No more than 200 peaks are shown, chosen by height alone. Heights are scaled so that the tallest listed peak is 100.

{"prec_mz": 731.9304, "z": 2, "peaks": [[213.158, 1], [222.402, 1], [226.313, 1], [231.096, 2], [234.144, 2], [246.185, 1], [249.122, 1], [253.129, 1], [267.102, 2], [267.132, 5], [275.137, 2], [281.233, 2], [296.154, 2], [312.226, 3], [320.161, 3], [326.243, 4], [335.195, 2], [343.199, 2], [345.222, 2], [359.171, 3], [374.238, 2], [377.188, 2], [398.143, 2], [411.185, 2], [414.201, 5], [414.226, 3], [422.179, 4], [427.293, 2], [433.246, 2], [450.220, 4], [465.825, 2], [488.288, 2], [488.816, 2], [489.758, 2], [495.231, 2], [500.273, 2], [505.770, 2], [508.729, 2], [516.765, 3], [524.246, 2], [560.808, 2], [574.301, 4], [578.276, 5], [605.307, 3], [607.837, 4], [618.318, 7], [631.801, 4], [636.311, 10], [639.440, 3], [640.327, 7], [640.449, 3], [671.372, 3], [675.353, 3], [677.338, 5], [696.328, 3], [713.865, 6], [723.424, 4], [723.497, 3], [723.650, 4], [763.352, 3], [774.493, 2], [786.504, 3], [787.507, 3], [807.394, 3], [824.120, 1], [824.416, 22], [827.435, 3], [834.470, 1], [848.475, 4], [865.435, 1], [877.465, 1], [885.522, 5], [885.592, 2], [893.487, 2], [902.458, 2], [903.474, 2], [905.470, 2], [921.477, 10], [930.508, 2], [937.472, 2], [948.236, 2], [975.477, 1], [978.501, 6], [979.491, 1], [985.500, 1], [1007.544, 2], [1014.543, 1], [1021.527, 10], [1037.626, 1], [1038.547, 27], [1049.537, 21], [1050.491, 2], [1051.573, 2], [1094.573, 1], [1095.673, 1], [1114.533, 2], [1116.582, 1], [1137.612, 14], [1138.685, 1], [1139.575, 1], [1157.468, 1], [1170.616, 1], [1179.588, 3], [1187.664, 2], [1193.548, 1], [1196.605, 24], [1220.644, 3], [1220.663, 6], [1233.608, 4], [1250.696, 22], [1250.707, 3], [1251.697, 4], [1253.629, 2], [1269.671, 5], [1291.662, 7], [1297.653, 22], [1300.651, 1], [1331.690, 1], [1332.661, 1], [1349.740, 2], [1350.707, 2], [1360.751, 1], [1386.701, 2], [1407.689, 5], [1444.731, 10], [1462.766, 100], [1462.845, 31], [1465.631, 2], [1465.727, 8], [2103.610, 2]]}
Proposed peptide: LVIVK(+86.04)FVQDTSK
How sure: fairly confident, 90%
Mods: hydroxyisobutyrylation on K5
Chemical formula: C68H115N15O20
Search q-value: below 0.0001
Species: Mus musculus
Neutral mass: 1461.846 Da
Stretches of unproven order: S11-K12
Labelled peaks: 213.158 is b2, 234.144 is y2, 312.226 is internal-VIV, 326.243 is b3, 335.195 is y3, 427.293 is internal-IVK(+86.04), 450.220 is y4, 560.808 is y9-NH3++, 578.276 is y5, 639.440 is b5, 677.338 is y6, 723.424 is prec-NH3++, 786.504 is b6, 807.394 is y7-NH3, 824.416 is y7, 885.592 is b7, 1021.527 is y8-NH3, 1038.547 is y8, 1137.612 is y9, 1250.696 is y10, 1251.697 is y10 iso1, 1349.740 is y11, 1462.845 is prec

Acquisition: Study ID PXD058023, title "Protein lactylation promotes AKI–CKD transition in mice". This one is from Mus musculus. Recorded for this sample: material: kidney. Enzyme: trypsin. Note that the instrument was timsTOF Pro. Fragments with a clear isotope pattern were recalculated as singly charged ions.